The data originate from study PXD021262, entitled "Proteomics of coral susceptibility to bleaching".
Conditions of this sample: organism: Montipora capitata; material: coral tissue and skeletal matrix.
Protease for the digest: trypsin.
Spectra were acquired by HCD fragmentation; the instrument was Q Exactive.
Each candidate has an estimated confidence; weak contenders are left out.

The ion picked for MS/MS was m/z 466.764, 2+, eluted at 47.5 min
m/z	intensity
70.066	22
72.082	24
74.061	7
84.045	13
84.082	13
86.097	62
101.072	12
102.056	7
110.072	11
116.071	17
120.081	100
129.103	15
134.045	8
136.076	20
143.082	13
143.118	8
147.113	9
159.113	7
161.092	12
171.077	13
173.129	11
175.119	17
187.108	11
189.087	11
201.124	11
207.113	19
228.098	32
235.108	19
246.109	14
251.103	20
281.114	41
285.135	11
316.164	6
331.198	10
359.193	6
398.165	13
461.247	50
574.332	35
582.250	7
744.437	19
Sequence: STGLIGATGR (confidence 0.99)
Molecular formula: C38H69N13O14 | Monoisotopic mass: 931.5087 Da | Measured neutral mass: 931.513 Da
Explained peaks:
70.066	22	n/a
72.082	24	n/a
74.061	7	immonium T
84.045	13	n/a
84.082	13	n/a
86.097	62	immonium L/I
101.072	12	n/a
102.056	7	n/a
110.072	11	n/a
116.071	17	n/a
120.081	100	n/a
129.103	15	n/a
134.045	8	n/a
136.076	20	n/a
143.082	13	n/a
143.118	8	n/a
147.113	9	n/a
159.113	7	n/a
161.092	12	a2
171.077	13	b2-18
173.129	11	n/a
175.119	17	y1
187.108	11	n/a
189.087	11	b2
201.124	11	n/a
207.113	19	n/a
228.098	32	b3-18
235.108	19	n/a
246.109	14	b3
251.103	20	n/a
281.114	41	n/a
285.135	11	n/a
316.164	6	y3-17
331.198	10	a4
359.193	6	b4
398.165	13	n/a
461.247	50	y5
574.332	35	y6
582.250	7	n/a
744.437	19	y8